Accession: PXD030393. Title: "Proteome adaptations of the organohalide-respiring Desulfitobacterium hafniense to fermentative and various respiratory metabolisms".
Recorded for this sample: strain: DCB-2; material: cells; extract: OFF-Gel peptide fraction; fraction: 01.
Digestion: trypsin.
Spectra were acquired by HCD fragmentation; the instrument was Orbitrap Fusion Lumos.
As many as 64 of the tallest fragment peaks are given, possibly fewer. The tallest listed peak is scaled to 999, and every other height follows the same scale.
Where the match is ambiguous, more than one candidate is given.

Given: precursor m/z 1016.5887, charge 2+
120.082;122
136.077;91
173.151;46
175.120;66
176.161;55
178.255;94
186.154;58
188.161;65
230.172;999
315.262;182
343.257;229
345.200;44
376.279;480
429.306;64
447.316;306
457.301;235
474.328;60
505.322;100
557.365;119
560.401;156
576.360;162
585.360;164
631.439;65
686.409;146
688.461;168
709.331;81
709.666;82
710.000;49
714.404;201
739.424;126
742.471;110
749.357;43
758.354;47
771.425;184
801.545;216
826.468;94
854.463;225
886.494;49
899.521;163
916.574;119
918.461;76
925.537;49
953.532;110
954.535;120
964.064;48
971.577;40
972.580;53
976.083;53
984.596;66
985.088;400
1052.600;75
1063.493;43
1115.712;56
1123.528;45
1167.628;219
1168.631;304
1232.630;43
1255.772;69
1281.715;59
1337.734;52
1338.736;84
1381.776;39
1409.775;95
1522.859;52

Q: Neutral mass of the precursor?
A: From (m/z − 1.00728) × 2 we get 2031.163 Da.

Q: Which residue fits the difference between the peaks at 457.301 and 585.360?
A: Measured gap 128.059 versus residue mass 128.059: a match to glutamine (Q).

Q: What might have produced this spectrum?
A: [+229.1629]-LNQEGM[+15.9949]VVDLGAIAK[+229.1629] (near certain, 99%)

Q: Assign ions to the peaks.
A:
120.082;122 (?)
136.077;91 (?)
173.151;46 (?)
175.120;66 (?)
176.161;55 (?)
178.255;94 (?)
186.154;58 (?)
188.161;65 (?)
230.172;999 (cleaved tag)
315.262;182 (a1)
343.257;229 (b1)
345.200;44 (?)
376.279;480 (y1)
429.306;64 (a2)
447.316;306 (y2)
457.301;235 (b2)
474.328;60 (?)
505.322;100 (?)
557.365;119 (a3)
560.401;156 (y3)
576.360;162 (?)
585.360;164 (b3)
631.439;65 (y4)
686.409;146 (a4)
688.461;168 (y5)
709.331;81 (?)
709.666;82 (?)
710.000;49 (?)
714.404;201 (b4)
739.424;126 (?)
742.471;110 (?)
749.357;43 (?)
758.354;47 (?)
771.425;184 (b5)
801.545;216 (y6)
826.468;94 (?)
854.463;225 (b6-CH4SO)
886.494;49 (?)
899.521;163 (?)
916.574;119 (y7)
918.461;76 (b6)
925.537;49 (?)
953.532;110 (b7-CH4SO)
954.535;120 (b7-CH4SO M+1)
964.064;48 (?)
971.577;40 (?)
972.580;53 (?)
976.083;53 (?)
984.596;66 (?)
985.088;400 (?)
1052.600;75 (b8-CH4SO)
1063.493;43 (?)
1115.712;56 (?)
1123.528;45 (?)
1167.628;219 (b9-CH4SO)
1168.631;304 (b9-CH4SO M+1)
1232.630;43 (?)
1255.772;69 (?)
1281.715;59 (?)
1337.734;52 (b11-CH4SO)
1338.736;84 (b11-CH4SO M+1)
1381.776;39 (?)
1409.775;95 (?)
1522.859;52 (?)

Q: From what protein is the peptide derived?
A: FAD:protein FMN transferase (Dhaf_1504, B8FP31), residues 177 to 191.

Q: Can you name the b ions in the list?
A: b1, b2, b3, b4, b5 and b6.